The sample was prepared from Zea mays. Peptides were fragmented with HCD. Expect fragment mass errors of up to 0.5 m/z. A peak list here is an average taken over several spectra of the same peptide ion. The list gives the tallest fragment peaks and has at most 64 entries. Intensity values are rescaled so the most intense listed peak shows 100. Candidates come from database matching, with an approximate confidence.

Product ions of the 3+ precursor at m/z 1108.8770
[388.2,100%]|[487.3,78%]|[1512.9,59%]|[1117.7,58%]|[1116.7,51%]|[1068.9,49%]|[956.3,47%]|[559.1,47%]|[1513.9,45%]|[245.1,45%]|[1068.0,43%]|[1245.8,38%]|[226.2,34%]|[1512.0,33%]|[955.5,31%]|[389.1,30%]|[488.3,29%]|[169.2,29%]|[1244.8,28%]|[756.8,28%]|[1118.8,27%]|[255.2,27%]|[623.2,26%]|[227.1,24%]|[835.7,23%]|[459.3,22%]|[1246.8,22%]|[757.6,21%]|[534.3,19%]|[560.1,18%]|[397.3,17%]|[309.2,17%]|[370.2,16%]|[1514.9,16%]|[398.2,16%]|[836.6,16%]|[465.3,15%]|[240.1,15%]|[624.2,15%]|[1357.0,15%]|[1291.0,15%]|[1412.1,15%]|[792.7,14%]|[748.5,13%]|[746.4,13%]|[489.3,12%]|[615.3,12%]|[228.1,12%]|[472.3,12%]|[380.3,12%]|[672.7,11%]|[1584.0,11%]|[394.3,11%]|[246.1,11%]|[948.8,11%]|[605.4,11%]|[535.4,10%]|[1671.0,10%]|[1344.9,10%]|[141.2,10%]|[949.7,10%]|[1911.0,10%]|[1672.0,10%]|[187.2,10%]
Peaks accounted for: 397.3 y3, 534.3 y4, 748.5 y6, 948.8 y8, 1116.7 y10, 559.1 y10 2+, 1244.8 y12, 623.2 y12 2+, 672.7 y13 2+, 1512.0 y15, 756.8 y15 2+, 955.5 y20 2+, 1068.0 y22 2+, 388.2 b3, 487.3 b4, 615.3 b5, 746.4 b6, 1911.0 b18, 956.3 b18 2+, 1245.8 b25 2+, 380.3 y3-NH3, 255.2 b2-H2O, 370.2 b3-H2O, 245.1 a2, 459.3 a4, 835.7 y17 2+ or y7, 389.1 b3 13C, 488.3 b4 13C
ID: [Acetyl]-TEDVQMNDSEPQPAASAPAVGAPALSTLHHLK [very strong]
Formula: C142H226N40O50S; Monoisotopic mass: 3323.6092 Da; Stretches of unproven order: T1-D3, N7-E10, P11-Q12, P13-A17, G21-A22, P23-A24, T27-L28, H30-K32